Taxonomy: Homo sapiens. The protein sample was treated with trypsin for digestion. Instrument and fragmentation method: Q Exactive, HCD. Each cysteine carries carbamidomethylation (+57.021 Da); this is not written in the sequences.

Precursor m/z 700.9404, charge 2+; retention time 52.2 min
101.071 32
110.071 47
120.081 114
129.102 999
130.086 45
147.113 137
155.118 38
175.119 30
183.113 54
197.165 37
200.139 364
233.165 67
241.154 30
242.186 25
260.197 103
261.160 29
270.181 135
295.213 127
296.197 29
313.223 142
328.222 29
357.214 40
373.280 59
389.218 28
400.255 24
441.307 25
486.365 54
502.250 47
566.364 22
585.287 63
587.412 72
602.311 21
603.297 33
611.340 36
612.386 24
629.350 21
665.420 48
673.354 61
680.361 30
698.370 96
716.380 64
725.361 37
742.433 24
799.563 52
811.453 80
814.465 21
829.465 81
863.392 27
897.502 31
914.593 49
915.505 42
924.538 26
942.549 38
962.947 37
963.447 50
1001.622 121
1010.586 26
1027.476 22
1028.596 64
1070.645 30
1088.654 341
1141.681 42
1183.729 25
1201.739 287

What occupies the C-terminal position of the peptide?
Lysine, i.e. K.

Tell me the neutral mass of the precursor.
With 1.00728 as the proton mass, (m/z − 1.00728) × 2 = 1399.866 Da.

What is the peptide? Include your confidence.
AKLSSDVLTLLIK (high, 99%)

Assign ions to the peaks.
m/z 147.113: y1 +K
m/z 260.197: y2 +I
m/z 373.280: y3 +L
m/z 486.365: y4 +L
m/z 587.412: y5 +T
m/z 799.563: y7 +VL
m/z 914.593: y8 +D
m/z 1001.622: y9 +S
m/z 1088.654: y10 +S
m/z 1201.739: y11 +L
m/z 665.420: y12^2+ +K
m/z 200.139: b2 +AK
m/z 313.223: b3 +L
m/z 400.255: b4 +S
m/z 602.311: b6 +SD
m/z 814.465: b8 +VL
m/z 915.505: b9 +T
m/z 1028.596: b10 +L
m/z 1141.681: b11 +L
m/z 129.102: y1-H2O
m/z 130.086: y1-NH3
m/z 242.186: y2-H2O
m/z 1070.645: y10-H2O
m/z 1183.729: y11-H2O
m/z 183.113: b2-NH3
m/z 295.213: b3-H2O
m/z 296.197: b3-NH3
m/z 585.287: b6-NH3
m/z 897.502: b9-H2O
m/z 1010.586: b10-H2O
m/z 328.222: int(LTL)
m/z 441.307: int(LTLL)

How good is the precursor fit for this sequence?
Calculation gives m/z 700.9398, hence an error of +0.9 ppm.

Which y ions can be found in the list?
y1, y2, y3, y4, y5, y7, y8, y9, y10, y11 and y12.